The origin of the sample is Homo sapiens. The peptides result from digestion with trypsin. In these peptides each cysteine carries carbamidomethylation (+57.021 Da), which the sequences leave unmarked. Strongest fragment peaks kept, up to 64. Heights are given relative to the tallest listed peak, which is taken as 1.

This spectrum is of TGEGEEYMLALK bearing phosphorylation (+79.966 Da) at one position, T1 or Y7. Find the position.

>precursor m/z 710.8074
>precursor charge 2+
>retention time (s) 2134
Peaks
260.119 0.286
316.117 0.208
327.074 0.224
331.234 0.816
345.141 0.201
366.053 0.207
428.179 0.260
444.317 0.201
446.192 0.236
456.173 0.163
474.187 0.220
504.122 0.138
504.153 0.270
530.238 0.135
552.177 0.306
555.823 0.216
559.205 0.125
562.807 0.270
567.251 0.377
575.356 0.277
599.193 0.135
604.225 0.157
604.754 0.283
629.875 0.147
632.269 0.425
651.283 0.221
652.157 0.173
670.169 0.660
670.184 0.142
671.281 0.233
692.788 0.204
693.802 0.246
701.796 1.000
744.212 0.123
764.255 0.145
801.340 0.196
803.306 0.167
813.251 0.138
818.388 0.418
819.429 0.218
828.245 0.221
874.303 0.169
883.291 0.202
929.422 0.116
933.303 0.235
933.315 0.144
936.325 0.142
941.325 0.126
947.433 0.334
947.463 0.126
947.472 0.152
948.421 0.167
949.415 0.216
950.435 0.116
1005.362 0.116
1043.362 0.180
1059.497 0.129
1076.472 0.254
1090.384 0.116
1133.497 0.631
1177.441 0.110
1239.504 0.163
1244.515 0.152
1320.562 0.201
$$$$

The site of modification is Y7; the peptide is TGEGEEY[Phospho]MLALK. Y7 fits y9++ at 567.251, y6 at 818.388 and y9 at 1133.497; the alternative, T1, fails to.

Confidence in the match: near certain
Fragment annotation:
| m/z | ion |
|---|---|
| 331.23 | y3 |
| 444.32 | y4 |
| 575.36 | y5 |
| 818.39 | y6 |
| 947.43 | y7 |
| 1076.47 | y8 |
| 1133.50 | y9 |
| 567.25 | y9++ |
| 345.14 | b4 |
| 474.19 | b5 |
| 1090.38 | b9 |
| 929.42 | y7-H2O |
| 1244.52 | y10-H2O |
| 651.28 | y11-H2O++ |
| 456.17 | b5-H2O |
| 828.25 | b7-H2O |
| 701.80 | prec-H2O++ |
| 316.12 | int. EGE |
| 504.12 | int. EY[Phospho]M |